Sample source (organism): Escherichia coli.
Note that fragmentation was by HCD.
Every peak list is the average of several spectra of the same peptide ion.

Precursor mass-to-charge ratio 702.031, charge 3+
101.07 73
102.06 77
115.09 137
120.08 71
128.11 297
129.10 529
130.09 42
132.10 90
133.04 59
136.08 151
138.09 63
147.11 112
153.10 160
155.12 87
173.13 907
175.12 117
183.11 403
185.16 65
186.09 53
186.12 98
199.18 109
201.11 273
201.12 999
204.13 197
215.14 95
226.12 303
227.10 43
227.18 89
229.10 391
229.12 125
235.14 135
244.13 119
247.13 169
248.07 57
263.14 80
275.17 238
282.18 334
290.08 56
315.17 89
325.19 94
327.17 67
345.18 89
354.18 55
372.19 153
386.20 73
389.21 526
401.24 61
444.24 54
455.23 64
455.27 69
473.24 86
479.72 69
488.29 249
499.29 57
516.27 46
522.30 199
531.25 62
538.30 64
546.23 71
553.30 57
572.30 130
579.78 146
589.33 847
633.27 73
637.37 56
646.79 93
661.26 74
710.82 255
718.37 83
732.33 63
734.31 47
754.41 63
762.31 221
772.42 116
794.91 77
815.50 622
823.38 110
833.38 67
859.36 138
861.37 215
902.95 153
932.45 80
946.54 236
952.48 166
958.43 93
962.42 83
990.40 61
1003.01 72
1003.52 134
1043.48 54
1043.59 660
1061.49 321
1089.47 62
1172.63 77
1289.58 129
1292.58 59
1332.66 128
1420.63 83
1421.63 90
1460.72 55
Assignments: b2 201.12, a2 173.13, y6 589.33, y10 1043.59, y8 815.50, y1-H2O 129.10, y4 389.21, b2-H2O 183.11, PM internal 229.10, b3-H2O 282.18, b9 1061.49, PM-CO internal 201.11, y5 488.29, y3 275.17, y9 946.54, y10++ 522.30, y2 204.13, y17++ 952.48, y4-NH3 372.19, y16++ 902.95, b10++ 579.78, y18++ isotope 1003.52, y6-NH3 572.30, b11 1289.58, y12 1332.66, DK internal 244.13, b7 772.42, y1 147.11, II-CO internal 199.18, y2-H2O 186.12, IT internal 215.14, II internal 227.18, TVN internal 315.17, TDK internal 345.18, TDKQ internal 473.24, b8 932.45, y14++ 794.91, y11 1172.63, immonium E 102.06, TVNA internal 386.20, immonium Q 101.07, y18++ 1003.01, KQC[Carbamidomethyl]E internal 546.23, PMII internal 455.27, TDK-H2O internal 327.17, y3++ 138.09, b7-H2O 754.41, b9++ 531.25, b4 401.24, immonium C(cam) 133.04, C[Carbamidomethyl]E internal 290.08, y13 1460.72, b9-H2O 1043.48, VTDK internal 444.24, NA internal 186.09, b5 516.27, EP internal 227.10, y1-NH3 130.09
Plausible peptides:
* VTVTDKQC[Carbamidomethyl]EPMIITVNAGK (near certain, 99%)
Modified residues: carbamidomethylation on C8
Molecular formula: C89H154N24O30S2
Matched intensity: 72%
Bond coverage: 17 of 18
Order not shown by the fragments: none